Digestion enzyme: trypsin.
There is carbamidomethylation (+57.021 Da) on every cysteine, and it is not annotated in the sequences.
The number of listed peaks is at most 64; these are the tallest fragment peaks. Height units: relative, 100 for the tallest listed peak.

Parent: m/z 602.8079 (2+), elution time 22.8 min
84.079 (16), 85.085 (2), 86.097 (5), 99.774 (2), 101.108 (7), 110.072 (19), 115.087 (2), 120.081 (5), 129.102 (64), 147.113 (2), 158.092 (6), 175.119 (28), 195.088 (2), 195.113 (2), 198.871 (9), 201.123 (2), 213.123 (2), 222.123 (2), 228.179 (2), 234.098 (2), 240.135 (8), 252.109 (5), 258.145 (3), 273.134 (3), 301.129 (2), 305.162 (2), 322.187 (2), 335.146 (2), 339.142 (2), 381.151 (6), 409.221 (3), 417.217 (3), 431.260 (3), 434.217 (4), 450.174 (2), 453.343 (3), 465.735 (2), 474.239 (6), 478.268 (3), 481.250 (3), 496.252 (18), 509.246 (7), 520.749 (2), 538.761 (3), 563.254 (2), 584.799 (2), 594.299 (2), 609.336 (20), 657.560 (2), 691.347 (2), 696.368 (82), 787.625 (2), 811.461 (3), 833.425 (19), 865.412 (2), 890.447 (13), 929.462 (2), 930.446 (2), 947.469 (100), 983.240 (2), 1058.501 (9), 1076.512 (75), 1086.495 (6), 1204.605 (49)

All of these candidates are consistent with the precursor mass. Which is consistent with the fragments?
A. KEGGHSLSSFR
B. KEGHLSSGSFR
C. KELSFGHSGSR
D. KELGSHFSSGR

Choose A, KEGGHSLSSFR. Matched b and y ion counts: 15 for A, 9 for B, 6 for C and 6 for D.

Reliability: 99%
Peak annotations:
* 947.47 = y_9+
* 696.37 = y_6+
* 1076.51 = y_10+
* 1204.61 = parent+
* 175.12 = y_1+
* 609.34 = y_5+
* 110.07 = imm(H)
* 833.43 = y_7+
* 496.25 = y_4+
* 890.45 = y_8+
* 1058.50 = y_10-H2O+
* 240.14 = b_2-H2O+
* 101.11 = a_1+
* 509.25 = b_5+
* 158.09 = y_1-NH3+
* 474.24 = y_9++
* 381.15 = int. EGGH
* 86.10 = imm(L/I)
* 252.11 = int. GGH
* 120.08 = imm(F)
* 538.76 = y_10++
* 417.22 = y_7++
* 258.15 = b_2+
* 409.22 = y_3+
* 481.25 = a_5+
* 594.30 = parent-NH3++
* 930.45 = y_9-NH3+
* 929.46 = y_9-H2O+
* 201.12 = int. SL
* 339.14 = int. GGHS
* 865.41 = b_9-H2O+
* 691.35 = b_7-H2O+
* 322.19 = y_2+
* 305.16 = y_2-NH3+
* 195.09 = int. GH